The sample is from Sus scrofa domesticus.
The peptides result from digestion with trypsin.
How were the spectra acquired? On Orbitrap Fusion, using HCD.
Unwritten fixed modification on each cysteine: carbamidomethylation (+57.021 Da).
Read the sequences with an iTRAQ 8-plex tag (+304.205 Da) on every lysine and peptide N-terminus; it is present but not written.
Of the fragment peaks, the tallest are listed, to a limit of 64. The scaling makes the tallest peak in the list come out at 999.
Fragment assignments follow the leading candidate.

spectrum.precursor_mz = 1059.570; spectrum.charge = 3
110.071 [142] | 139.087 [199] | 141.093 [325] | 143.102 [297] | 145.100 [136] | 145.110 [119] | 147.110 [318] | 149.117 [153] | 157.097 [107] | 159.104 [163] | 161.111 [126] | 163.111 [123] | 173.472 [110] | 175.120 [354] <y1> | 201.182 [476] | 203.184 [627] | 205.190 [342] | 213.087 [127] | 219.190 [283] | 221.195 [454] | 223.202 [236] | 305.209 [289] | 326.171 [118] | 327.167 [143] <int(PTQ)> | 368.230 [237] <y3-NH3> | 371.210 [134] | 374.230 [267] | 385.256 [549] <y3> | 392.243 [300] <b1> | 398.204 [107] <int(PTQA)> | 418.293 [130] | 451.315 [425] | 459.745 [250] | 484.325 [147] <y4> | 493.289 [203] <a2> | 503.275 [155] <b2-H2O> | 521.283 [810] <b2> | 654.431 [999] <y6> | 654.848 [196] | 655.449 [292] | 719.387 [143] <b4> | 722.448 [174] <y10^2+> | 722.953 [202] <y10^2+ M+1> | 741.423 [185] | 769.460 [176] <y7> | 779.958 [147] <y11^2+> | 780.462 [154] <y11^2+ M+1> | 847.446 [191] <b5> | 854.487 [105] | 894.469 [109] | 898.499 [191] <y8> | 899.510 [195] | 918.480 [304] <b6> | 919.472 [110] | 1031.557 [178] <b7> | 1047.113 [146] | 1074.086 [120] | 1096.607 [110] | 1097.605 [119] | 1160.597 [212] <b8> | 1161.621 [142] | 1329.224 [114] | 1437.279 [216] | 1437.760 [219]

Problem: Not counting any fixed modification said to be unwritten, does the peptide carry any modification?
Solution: No.

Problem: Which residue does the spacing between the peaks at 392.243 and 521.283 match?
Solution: Gap of 129.040 observed, consistent with residue mass 129.043 for glutamate (E).

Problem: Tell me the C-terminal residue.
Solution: Arginine, R.

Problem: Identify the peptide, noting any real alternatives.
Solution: SEPTQALELTEDDIKEDGIVPLR
Est. probability: 99%
Could also be: nothing close

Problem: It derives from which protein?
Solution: Thioredoxin-like protein 1 (TXNL1, A0A4X1U2X0), residues 317 to 339 (shared; other genes: 4).

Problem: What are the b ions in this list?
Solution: b1, b2, b4, b5, b6, b7 and b8.

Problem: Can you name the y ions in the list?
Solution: y1, y3, y4, y6, y7, y8, y10 and y11.

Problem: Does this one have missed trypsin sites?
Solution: 1, namely after K15.